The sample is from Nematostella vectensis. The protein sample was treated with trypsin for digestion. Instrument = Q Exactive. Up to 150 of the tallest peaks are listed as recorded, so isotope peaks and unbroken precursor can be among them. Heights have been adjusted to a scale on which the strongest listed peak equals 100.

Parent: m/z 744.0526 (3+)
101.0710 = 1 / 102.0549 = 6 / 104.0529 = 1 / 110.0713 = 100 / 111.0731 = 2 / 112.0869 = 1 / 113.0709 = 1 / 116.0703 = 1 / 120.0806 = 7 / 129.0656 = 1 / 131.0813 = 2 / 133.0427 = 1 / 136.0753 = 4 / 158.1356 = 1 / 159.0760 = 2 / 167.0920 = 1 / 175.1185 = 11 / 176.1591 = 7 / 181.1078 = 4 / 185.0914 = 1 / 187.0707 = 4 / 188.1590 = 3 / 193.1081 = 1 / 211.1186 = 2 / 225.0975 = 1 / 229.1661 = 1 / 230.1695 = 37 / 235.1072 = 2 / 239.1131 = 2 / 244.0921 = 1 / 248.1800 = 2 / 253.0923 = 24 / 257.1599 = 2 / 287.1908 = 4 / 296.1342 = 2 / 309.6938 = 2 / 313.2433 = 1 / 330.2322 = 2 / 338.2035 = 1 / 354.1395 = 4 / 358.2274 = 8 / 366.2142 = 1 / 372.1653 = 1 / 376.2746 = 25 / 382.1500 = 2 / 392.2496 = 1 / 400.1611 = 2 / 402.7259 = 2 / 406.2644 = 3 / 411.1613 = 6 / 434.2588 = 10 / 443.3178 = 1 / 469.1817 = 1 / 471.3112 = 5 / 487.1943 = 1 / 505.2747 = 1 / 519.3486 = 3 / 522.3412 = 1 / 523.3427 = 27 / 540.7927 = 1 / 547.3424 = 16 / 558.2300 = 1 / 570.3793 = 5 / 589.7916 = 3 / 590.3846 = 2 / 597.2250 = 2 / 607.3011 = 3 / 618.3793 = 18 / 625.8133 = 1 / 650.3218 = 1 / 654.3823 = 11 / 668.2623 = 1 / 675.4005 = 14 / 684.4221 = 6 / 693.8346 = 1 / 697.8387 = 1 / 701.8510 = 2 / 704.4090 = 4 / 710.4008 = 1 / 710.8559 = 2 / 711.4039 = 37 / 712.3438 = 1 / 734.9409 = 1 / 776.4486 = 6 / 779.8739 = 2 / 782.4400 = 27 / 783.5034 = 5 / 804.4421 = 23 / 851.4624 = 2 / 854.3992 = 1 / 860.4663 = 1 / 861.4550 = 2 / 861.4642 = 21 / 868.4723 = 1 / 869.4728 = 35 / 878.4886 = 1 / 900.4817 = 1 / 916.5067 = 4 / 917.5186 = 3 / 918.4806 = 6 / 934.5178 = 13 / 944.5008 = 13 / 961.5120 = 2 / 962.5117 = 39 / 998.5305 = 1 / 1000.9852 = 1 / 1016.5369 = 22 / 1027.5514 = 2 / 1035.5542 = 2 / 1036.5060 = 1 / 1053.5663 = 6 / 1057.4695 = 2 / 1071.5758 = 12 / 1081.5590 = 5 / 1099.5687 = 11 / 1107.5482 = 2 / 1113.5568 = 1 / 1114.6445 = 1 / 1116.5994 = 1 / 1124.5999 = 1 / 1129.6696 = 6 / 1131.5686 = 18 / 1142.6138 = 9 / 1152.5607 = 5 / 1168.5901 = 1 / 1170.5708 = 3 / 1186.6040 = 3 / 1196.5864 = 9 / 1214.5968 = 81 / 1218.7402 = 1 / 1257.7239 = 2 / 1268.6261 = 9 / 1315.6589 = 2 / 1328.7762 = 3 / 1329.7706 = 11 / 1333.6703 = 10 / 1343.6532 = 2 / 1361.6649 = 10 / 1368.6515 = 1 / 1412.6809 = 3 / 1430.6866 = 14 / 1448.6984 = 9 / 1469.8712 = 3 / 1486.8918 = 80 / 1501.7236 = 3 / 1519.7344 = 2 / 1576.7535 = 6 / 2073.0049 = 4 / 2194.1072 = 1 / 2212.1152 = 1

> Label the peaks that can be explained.
376.2746: y1 +K[TMT6plex]
523.3427: y2 +F
654.3823: y3 +M
711.4039: y4 +G
782.4400: y5 +A
869.4728: y6 +S
1016.5369: y7 +F
1131.5686: y8 +D
1268.6261: y9 +H
287.1908: b1 +[TMT6plex]-G
434.2588: b2 +F
547.3424: b3 +L
618.3793: b4 +A
675.4005: b5 +G
804.4421: b6 +E
861.4642: b7 +G
962.5117: b8 +T
1099.5687: b9 +H
1214.5968: b10 +D
1361.6649: b11 +F
1448.6984: b12 +S
1519.7344: b13 +A
1576.7535: b14 +G
854.3992: b15 2+ +M
851.4624: y6-H2O
998.5305: y7-H2O
1113.5568: y8-H2O
625.8133: y9-H2O 2+
944.5008: b8-H2O
1081.5590: b9-H2O
1196.5864: b10-H2O
1343.6532: b11-H2O
1430.6866: b12-H2O
1501.7236: b13-H2O
779.8739: b14-H2O 2+
406.2644: a2
519.3486: a3
590.3846: a4
776.4486: a6
934.5178: a8
1071.5758: a9
1186.6040: a10
1333.6703: a11
101.0710: int. AG-CO
129.0656: int. AG
131.0813: int. GT-CO
159.0760: int. GT
187.0707: int. GE
211.1186: int. TH-CO
225.0975: int. HD-CO
235.1072: int. FS
239.1131: int. TH
244.0921: int. GEG
253.0923: int. HD
296.1342: int. GTH
354.1395: int. THD
400.1611: int. HDF
411.1613: int. GTHD
487.1943: int. HDFS
102.0549: immonium E
104.0529: immonium M
110.0713: immonium H
120.0806: immonium F
230.1695: tag ion
111.0731: immonium H M+1

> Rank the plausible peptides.
[TMT6plex]-GFLAGEGTHDFSAGMFK[TMT6plex]
ID confidence: high